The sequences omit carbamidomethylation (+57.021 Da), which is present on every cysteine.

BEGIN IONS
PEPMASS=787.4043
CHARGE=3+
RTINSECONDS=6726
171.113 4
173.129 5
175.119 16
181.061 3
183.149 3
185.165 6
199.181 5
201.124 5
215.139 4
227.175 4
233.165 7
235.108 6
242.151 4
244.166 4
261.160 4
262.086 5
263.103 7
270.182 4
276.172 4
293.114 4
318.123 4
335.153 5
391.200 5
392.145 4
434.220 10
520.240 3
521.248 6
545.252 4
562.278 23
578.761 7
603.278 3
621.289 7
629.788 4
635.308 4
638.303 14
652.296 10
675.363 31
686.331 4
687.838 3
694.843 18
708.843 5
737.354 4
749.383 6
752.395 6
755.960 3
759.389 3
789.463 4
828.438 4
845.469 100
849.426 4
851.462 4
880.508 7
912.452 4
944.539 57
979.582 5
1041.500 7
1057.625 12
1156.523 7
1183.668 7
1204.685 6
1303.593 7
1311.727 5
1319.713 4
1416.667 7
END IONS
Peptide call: KFDETKYEDFLVGLLQVCR (confident)
Mods: only the fixed ones
Calculated monoisotopic mass: 2359.1882 Da
Mass error: +1.2 ppm
Share of listed intensity explained: 76%
Observed mass: 2359.191 Da
Interpreted peaks: internal-GL = 171.113, y1 = 175.119, internal-LL-CO = 199.181, internal-LL = 227.175, internal-FL-CO = 233.165, internal-FD-CO = 235.108, internal-LQ = 242.151, internal-FL = 261.160, internal-FD = 263.103, internal-LVG = 270.182, b2 = 276.172, internal-YE = 293.114, y2-NH3 = 318.123, y2 = 335.153, b3 = 391.200, internal-FDE = 392.145, y3 = 434.220, b4 = 520.240, b8(2+) = 521.248, y4-NH3 = 545.252, y4 = 562.278, b9(2+) = 578.761, b5-H2O = 603.278, b5 = 621.289, b10(2+) = 652.296, y5 = 675.363, b11(2+) = 708.843, b6 = 749.383, y7-NH3 = 828.438, y7 = 845.469, b7 = 912.452, y8 = 944.539, b8 = 1041.500, y9 = 1057.625, b9 = 1156.523, y10 = 1204.685, b10 = 1303.593, y11 = 1319.713, b11 = 1416.667

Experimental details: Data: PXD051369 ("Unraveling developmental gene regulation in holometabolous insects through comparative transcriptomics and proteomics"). The material is from Bombyx mori. Conditions of this sample: material: whole animal; time: pupa, day 3 post-pupation; stage: pupa. enzyme=trypsin. Precursors were fragmented using HCD; instrument: Orbitrap Exploris 480.